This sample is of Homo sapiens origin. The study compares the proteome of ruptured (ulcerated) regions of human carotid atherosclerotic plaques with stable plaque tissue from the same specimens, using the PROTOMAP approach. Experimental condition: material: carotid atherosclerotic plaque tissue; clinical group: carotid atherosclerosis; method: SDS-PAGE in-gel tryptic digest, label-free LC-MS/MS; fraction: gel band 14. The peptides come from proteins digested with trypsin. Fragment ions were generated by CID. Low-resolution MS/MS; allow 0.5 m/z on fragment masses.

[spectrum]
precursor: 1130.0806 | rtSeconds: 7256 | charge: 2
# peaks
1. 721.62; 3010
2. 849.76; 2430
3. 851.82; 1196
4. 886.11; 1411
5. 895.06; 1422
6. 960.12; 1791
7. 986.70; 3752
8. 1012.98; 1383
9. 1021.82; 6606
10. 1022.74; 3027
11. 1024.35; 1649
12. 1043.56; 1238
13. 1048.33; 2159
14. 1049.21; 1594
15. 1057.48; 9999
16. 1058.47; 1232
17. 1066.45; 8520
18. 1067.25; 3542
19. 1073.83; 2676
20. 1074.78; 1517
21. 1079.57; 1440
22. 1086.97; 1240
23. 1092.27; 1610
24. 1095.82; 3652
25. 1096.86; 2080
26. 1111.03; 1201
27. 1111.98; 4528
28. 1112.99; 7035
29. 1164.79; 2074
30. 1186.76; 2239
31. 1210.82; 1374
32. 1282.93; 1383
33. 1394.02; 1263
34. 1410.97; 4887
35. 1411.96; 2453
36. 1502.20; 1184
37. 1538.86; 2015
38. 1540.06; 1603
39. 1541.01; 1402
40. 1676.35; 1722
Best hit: VLEELHKAEDSLLAAEEAAAK with a sodium ion in place of a proton (+21.982 Da); the site is not settled 0.90
Matched peaks: b6 (721.62); b7 (849.76); b16++ or y17-H2O++ (886.11); y17++ (895.06); y10 (986.70); b19++ or a9 (1021.82); y19++ (1024.35); b20++ (1057.48); y11 (1073.83); y11 M+1 (1074.78); b10 (1186.76); y12 (1210.82); y14 (1410.97); y14 M+1 (1411.96); y15 (1538.86); y15 M+1 (1540.06)